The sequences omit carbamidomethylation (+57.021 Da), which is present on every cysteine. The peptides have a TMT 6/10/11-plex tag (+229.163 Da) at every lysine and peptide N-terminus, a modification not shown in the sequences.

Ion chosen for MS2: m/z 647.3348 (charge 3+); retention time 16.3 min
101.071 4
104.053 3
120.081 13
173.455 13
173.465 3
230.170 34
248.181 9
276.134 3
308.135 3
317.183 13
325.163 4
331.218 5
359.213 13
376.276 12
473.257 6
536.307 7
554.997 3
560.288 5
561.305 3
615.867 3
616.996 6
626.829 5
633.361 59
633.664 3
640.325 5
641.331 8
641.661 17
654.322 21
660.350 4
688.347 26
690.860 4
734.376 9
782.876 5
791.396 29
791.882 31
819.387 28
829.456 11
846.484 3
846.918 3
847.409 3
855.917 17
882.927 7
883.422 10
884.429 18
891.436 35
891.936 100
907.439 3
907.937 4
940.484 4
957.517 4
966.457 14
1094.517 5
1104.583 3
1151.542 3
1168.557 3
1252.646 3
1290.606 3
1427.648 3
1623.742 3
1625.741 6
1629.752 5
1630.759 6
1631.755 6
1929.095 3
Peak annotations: y1 +K (376.276), y2 +C (536.307), y3 +P (633.361), y3 2+ (317.183), y5 +GR (846.484), y7 2+ +FQ (561.305), y8 +M (1252.646), y8 2+ (626.829), y9 2+ +Q (690.860), y10 2+ +S (734.376), y11 2+ +N (791.396), b1 +E (359.213), b2 +N (473.257), b3 +S (560.288), b4 +Q (688.347), b5 +M (819.387), b6 +F (966.457), b7 +Q (1094.517), b8 +G (1151.542), b9 2+ +R (654.322), y5-NH3 (829.456), y6-NH3 (957.517), y7-NH3 (1104.583), b9-NH3 (1290.606), a1 (331.218), a4 (660.350), p-H2O 3+ (641.331), p-NH3 3+ (641.661), int. FQ (276.134), imm(Q) (101.071), imm(M) (104.053), imm(F) (120.081), cleaved tag (230.170)
Peptide call: ENSQMFQGRPCK, probability 0.99
Mods: only the fixed ones
Calculated mass: 1938.9810 Da
Precursor error: +0.8 ppm
Intensity explained: 54%
Cleavages seen: 11 of 11
Source protein: Carboxypeptidase D (CPD, O75976)
Organism: Homo sapiens
Neutral mass: 1938.983 Da

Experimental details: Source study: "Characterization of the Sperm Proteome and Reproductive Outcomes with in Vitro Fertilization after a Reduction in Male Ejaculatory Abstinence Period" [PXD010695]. Species: Homo sapiens. The sample was digested using trypsin. Instrument = Orbitrap Fusion; fragmentation = HCD.